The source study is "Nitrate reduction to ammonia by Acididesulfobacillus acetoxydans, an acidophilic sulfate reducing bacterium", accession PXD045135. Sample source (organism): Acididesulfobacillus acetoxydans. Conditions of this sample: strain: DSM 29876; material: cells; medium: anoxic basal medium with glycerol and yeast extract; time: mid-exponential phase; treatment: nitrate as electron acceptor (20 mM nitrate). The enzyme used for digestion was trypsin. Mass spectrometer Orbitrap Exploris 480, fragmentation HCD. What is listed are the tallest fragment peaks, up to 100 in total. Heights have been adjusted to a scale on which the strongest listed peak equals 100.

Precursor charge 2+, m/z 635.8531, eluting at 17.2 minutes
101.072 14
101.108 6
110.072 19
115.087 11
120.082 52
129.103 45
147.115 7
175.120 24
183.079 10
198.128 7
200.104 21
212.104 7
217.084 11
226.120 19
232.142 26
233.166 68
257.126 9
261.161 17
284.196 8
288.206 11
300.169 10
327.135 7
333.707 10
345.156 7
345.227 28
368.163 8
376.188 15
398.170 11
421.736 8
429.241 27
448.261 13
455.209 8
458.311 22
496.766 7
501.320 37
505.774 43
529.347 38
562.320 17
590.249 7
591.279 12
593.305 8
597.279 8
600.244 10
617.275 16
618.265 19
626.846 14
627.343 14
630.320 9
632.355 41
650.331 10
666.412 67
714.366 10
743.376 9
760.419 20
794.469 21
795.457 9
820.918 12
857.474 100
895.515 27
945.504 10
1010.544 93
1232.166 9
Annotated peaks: y1 +R (175.120) | y2 +G (232.142) | y3 +I (345.227) | y4 +I (458.311) | y5 +A (529.347) | y6 +H (666.412) | y6(2+) (333.707) | y7 +Q (794.469) | y8 +T (895.515) | y8(2+) (448.261) | y9 +D (1010.544) | y9(2+) (505.774) | y10(2+) +I (562.320) | b2 +FI (261.161) | b3 +D (376.188) | y9-18(2+) (496.766) | a2 (233.166) | precursor-18(2+) (626.846) | precursor-17(2+) (627.343) | internal-DT (217.084) | internal-IIG (284.196) | Imm-Q (101.072) | Imm-H (110.072) | Imm-F (120.082)
Proposed sequence: FIDTQHAIIGR
Est. probability: 0.99
Calculated mass: 1269.6830 Da; Error: +6.8 ppm; Intensity explained: 53%